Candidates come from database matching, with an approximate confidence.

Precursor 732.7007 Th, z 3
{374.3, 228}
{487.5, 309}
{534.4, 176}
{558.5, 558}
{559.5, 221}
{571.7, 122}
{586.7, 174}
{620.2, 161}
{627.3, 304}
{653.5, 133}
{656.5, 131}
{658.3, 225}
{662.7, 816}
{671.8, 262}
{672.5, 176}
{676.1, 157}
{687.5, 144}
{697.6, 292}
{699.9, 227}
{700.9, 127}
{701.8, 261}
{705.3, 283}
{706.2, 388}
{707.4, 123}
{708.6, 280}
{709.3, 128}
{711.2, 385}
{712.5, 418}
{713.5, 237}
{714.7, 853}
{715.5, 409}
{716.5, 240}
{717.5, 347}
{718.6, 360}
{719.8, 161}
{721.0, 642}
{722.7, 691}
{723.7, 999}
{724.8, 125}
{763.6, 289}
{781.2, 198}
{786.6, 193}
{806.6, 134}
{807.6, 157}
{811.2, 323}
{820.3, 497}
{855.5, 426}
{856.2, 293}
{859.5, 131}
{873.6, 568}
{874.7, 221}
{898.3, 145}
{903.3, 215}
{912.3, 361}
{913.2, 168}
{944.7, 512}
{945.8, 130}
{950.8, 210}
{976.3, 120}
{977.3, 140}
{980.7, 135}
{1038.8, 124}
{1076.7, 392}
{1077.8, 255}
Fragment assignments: y3 = 374.3; y4 = 487.5; y5 = 558.5; y7 = 786.6; y8 = 873.6; y9 = 944.7; y15++ = 701.8; b6 = 708.6; b10 = 980.7; b11++ = 534.4; b14++ = 662.7; b15++ = 706.2; b16++ = 763.6; b17++ = 820.3; b18++ = 855.5; b19++ = 912.3; y6-H2O or b14-H2O++ = 653.5; y5 iso1 = 559.5; y8 iso1 = 874.7; y9 iso1 = 945.8
Assignment: VM[Oxidation]VHQPSGGASGQASDIAIQAR
Conf.: firm, 99%
Runners-up: none
Modified residues: oxidation on M2
Chemical formula: C90H150N30O32S
Precursor mass error: +2.3 ppm
Share of listed intensity explained: 36%
Bonds covered: 11 of 21
Precursor neutral mass: 2195.080 Da
Order taken from the database: V1-P6, G8-A10, G12-Q13, Q20-R22

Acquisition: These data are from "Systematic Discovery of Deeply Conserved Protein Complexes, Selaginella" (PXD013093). The sample originates from Selaginella moellendorffii. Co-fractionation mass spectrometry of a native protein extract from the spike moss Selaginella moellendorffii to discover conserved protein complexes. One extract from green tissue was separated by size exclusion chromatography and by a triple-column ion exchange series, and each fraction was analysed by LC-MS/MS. Recorded for this sample: run type: fraction series; material: green tissue; extract: native protein extract, size exclusion chromatography; fraction: SEC fraction 26. The peptides come from proteins digested with trypsin. Recorded on Orbitrap Fusion Lumos. MS2 resolution: low (0.5 m/z tolerance).